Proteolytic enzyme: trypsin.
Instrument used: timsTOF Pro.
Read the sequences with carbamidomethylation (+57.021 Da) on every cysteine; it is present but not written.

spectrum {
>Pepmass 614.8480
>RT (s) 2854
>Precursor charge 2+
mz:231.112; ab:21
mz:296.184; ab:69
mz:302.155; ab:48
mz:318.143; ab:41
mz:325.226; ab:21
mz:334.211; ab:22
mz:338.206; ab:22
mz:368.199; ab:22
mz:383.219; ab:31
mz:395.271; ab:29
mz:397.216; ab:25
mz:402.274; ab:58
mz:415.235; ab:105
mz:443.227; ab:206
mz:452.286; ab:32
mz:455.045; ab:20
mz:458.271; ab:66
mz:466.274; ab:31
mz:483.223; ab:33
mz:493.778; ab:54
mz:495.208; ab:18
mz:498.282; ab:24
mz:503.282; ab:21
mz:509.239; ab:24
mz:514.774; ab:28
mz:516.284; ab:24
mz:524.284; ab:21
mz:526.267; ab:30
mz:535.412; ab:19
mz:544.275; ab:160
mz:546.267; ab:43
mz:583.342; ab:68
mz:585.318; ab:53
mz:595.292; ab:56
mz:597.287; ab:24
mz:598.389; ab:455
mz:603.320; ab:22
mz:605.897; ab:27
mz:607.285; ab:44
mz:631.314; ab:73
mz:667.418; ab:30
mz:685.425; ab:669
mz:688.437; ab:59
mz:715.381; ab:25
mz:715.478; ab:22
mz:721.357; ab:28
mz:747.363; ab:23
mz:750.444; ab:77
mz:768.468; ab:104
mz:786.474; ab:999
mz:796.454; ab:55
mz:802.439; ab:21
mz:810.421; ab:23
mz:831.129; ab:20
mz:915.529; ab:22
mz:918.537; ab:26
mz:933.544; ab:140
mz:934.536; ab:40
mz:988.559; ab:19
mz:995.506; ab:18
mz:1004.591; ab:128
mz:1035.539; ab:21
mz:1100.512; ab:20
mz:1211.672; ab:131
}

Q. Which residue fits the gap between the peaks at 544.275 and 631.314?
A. Delta = 87.039; match: serine (S) (residue mass 87.032).

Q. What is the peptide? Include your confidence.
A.
1) (-17.03)-QIAFTSPVVVGK (prob. 99%)

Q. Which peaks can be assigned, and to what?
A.
  334.21 y7-H2O++
  402.27 y4
  415.24 a4
  443.23 b4
  452.29 int(PVVVG)
  458.27 y9-H2O++
  493.78 y10-H2O++
  516.28 a5
  526.27 b5-H2O
  544.28 b5
  598.39 y6
  631.31 b6
  667.42 y7-H2O
  685.43 y7
  768.47 y8-H2O
  786.47 y8
  915.53 y9-H2O
  933.54 y9
  1004.59 y10

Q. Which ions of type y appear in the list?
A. y4, y6, y7, y8, y9 and y10.

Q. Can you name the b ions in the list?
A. b4, b5 and b6.